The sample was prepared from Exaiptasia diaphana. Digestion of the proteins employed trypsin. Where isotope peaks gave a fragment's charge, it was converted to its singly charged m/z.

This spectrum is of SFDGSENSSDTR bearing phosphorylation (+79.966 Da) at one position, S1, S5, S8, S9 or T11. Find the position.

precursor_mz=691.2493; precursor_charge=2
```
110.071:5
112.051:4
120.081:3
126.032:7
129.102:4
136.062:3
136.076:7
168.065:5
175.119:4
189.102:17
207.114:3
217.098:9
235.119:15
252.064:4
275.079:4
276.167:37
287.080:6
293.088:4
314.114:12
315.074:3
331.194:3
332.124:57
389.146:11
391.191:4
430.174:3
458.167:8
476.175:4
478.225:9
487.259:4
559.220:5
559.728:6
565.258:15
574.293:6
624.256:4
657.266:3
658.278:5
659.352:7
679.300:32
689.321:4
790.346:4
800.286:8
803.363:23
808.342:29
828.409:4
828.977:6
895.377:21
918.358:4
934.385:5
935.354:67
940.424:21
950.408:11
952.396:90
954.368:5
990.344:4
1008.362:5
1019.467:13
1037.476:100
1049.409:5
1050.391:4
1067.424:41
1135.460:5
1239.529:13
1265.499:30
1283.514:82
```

The site turns out to be S1: S[Phospho]FDGSENSSDTR. The signal assigned to y8 at 895.377, y9 at 952.396 and y10 at 1067.424 is compatible with S1 and not with S5. y6 at 679.300, y9 at 952.396 and y10 at 1067.424 will fit S1 but will not fit S8. With the modification on S1 there is a fit to y6 at 679.300, y9 at 952.396 and y10 at 1067.424; with it on S9 there is not.

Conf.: firm, 99%
Fragment ions: {"immonium F": 120.08, "y1": 175.12, "b2-H3PO4": 217.10, "y2": 276.17, "a2": 287.08, "b2": 315.07, "b3-H3PO4": 332.12, "b4-H3PO4": 389.15, "y3": 391.19, "b5-H3PO4": 476.18, "y4": 478.23, "y5": 565.26, "y6": 679.30, "y7": 808.34, "y8": 895.38, "y9-H2O": 934.39, "y9": 952.40, "b10-H3PO4": 1008.36, "y10-H2O": 1049.41, "y10-NH3": 1050.39, "y10": 1067.42}